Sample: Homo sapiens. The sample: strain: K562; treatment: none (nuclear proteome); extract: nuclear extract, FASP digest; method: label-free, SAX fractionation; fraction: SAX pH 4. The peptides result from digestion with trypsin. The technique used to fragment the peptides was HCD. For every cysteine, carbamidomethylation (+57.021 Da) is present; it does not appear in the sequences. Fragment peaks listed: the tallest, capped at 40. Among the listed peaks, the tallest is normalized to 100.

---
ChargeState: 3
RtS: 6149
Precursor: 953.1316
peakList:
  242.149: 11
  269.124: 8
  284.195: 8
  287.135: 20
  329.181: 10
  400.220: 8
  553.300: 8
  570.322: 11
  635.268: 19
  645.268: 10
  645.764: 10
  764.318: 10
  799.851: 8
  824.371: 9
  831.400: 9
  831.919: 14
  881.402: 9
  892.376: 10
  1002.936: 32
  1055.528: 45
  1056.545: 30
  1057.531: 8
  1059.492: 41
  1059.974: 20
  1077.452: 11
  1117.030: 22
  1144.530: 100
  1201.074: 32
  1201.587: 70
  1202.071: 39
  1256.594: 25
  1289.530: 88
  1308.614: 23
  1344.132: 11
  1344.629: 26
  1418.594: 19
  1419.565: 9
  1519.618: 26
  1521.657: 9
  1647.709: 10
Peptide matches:
- AVASQLGLLDEIKTEPDNAQEYCHR, probability 0.99
Formula: C121H193N35O43S
Source protein: Zinc finger MYM-type protein 1 (ZMYM1, Q5SVZ6)
Position in protein: 13-37
Organism: Homo sapiens
Stretches of unproven order: A1-V2, G7-L8, D10-I12, T14-E15, P16-D17, N18-A19, Y22-R25
Fragment annotation: b3 (242.149) | ASQ-H2O internal (269.124) | LGL internal (284.195) | ASQ internal (287.135) | b4 (329.181) | ASQL internal (400.220) | b6-NH3 (553.300) | b6 (570.322) | y4 (635.268) | y10^2 (645.268) | y10^2 13C (645.764) | y5 (764.318) | y13^2 (824.371) | y6 (892.376) | y16^2 (1002.936) | y17^2 (1059.492) | y8 (1077.452) | y19^2 (1144.530) | y20^2 (1201.074) | y21-NH3^2 (1256.594) | y10 (1289.530) | y22^2 (1308.614) | y23^2 (1344.132) | y23^2 13C (1344.629) | y12 (1519.618) | y13 (1647.709)